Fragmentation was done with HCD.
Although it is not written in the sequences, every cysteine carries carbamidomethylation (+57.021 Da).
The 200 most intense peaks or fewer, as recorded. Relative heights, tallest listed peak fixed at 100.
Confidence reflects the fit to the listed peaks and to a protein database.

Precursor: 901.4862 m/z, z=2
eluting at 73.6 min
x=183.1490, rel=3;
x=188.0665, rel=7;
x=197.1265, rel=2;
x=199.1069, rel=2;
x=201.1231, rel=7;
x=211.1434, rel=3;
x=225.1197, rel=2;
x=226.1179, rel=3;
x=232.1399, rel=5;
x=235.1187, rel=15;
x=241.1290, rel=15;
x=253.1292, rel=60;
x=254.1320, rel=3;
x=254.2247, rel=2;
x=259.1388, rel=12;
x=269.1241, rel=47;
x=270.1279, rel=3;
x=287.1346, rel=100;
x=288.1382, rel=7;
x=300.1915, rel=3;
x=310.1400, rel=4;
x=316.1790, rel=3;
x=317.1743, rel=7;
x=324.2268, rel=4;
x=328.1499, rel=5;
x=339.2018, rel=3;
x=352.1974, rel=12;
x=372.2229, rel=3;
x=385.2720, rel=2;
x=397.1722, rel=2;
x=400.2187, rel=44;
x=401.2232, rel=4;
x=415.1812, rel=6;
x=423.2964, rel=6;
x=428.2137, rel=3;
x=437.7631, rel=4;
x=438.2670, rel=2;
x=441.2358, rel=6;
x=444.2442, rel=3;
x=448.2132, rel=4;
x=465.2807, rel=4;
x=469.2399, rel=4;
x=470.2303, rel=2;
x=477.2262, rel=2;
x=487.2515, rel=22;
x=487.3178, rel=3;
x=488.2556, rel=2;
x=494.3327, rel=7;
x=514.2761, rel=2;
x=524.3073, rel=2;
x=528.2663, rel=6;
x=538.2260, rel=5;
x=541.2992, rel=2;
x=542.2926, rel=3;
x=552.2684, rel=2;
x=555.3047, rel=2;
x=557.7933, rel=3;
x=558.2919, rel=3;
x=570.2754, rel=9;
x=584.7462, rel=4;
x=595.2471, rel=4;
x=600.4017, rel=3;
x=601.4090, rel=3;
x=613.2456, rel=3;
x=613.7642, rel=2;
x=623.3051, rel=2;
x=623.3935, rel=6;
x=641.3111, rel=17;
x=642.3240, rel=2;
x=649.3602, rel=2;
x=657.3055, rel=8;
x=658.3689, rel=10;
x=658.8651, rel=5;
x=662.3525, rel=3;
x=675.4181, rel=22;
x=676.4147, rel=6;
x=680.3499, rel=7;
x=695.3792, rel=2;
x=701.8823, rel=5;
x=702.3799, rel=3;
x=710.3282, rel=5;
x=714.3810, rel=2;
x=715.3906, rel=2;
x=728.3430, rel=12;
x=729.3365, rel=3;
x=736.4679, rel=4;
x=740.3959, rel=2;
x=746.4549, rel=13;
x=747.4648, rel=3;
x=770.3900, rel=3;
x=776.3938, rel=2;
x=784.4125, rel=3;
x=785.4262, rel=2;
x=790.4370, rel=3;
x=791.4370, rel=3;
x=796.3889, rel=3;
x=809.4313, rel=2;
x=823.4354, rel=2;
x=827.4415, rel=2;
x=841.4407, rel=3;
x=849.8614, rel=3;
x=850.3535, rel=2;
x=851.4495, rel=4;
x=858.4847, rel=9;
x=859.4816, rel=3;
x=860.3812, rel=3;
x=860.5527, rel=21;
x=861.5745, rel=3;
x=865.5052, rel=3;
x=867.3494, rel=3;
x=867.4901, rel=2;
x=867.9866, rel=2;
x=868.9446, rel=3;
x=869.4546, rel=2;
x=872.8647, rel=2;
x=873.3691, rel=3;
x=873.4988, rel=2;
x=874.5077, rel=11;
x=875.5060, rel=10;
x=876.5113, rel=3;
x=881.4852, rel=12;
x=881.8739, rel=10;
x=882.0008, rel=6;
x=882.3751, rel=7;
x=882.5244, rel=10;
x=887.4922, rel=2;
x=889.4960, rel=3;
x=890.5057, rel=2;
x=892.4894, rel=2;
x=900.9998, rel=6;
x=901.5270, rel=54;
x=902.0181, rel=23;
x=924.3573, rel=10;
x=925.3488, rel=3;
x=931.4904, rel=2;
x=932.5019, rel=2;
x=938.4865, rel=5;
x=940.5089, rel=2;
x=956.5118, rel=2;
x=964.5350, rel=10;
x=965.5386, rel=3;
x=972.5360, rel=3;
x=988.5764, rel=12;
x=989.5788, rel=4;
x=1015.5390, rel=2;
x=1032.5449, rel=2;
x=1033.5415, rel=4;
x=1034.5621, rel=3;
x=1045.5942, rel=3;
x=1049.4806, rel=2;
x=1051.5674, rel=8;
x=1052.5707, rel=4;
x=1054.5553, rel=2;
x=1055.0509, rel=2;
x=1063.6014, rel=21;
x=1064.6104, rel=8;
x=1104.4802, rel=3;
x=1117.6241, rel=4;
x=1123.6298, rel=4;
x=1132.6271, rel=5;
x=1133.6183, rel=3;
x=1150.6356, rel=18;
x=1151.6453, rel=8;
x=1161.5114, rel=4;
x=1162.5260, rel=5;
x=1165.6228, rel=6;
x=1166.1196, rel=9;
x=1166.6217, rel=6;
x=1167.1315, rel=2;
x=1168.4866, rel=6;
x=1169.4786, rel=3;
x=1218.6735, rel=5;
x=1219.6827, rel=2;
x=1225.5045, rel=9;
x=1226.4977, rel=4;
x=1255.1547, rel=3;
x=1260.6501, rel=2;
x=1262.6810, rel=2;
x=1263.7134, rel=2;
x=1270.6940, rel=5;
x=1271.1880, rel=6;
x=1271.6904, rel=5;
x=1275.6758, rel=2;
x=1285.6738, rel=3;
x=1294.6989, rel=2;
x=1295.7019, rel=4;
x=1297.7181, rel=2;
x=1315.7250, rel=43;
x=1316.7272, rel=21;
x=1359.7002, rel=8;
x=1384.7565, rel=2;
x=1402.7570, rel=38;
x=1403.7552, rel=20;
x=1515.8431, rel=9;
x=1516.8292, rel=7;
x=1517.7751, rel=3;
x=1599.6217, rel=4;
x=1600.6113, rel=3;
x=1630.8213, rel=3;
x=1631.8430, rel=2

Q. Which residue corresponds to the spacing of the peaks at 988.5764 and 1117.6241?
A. The observed gap, 129.0477, agrees with the residue mass of glutamate (E), 129.0426.

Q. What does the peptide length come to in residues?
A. 17 residues.

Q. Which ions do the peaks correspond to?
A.
- y2, 253.1292
- y3, 352.1974
- y4, 465.2807
- y6, 675.4181
- y7, 746.4549
- y9, 988.5764
- y10, 1117.6241
- y11, 1218.6735
- y12, 1315.7250
- y12^2+, 658.3689
- y13, 1402.7570
- y13^2+, 701.8823
- y14, 1515.8431
- b2, 188.0665
- b3, 287.1346
- b4, 400.2187
- b5, 487.2515
- y2-18, 235.1187
- y12-18, 1297.7181
- y12-18^2+, 649.3602
- y13-18, 1384.7565
- b3-18, 269.1241
- b5-18, 469.2399
- b8-18, 796.3889
- a3, 259.1388
- a4, 372.2229
- parent-18^2+, 892.4894
- PI-28 internal, 183.1490
- VP internal, 197.1265
- PT internal, 199.1069
- IS internal, 201.1231
- PI internal, 211.1434
- SVI internal, 300.1915
- PTE-18 internal, 310.1400
- PIL internal, 324.2268
- PTE internal, 328.1499
- SPTE internal, 415.1812
- PILV internal, 423.2964
- PTEL internal, 441.2358
- PTELE internal, 570.2754
- PTELEA internal, 641.3111
- y2 iso1, 254.1320
- b3-18 iso1, 270.1279
- b3 iso1, 288.1382
- b4 iso1, 401.2232
- b5 iso1, 488.2556
- y12^2+ iso1, 658.8651
- y13^2+ iso1, 702.3799
- y7 iso1, 747.4648
- y9 iso1, 989.5788
- y11 iso1, 1219.6827
- y12 iso1, 1316.7272
- y13 iso1, 1403.7552

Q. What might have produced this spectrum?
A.
* (+43.01)-GSVISPTELEAPILVPH	firm